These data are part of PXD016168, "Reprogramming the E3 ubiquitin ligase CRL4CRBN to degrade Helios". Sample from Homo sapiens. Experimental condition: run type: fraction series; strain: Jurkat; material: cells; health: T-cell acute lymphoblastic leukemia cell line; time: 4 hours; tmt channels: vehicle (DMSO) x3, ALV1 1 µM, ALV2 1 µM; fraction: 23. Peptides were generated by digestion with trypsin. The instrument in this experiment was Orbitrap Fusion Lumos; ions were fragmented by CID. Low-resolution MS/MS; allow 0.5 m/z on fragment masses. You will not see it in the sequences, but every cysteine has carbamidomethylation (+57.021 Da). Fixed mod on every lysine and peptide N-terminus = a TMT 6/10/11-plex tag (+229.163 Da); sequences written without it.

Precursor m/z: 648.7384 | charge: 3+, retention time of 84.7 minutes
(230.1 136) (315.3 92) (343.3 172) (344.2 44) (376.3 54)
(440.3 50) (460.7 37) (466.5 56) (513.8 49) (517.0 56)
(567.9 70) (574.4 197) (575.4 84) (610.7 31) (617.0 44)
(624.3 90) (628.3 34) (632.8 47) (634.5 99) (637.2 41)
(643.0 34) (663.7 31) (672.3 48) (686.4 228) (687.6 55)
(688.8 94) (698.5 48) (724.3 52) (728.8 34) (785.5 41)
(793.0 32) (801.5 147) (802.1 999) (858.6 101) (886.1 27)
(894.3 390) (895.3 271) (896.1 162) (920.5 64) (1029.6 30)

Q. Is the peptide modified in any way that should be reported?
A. The answer is no.

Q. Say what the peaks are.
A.
mz,ion
376.3,y1 +K
574.4,y3 +PT
466.5,y4^2+ +K
517.0,y5^2+ +T
624.3,y7^2+ +IT
688.8,y8^2+ +E
801.5,y10^2+ +PE
343.3,b1 +L
440.3,b2 +P
698.5,b4 +EE
686.4,b8^2+
315.3,a1
575.4,y3 isotope

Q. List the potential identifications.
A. LPEEITTKPTK
Reliability: confident

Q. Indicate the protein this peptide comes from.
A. Sentrin-specific protease 7 (SENP7, Q9BQF6), residues 352 to 362.

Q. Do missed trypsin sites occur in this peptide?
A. No missed cleavages.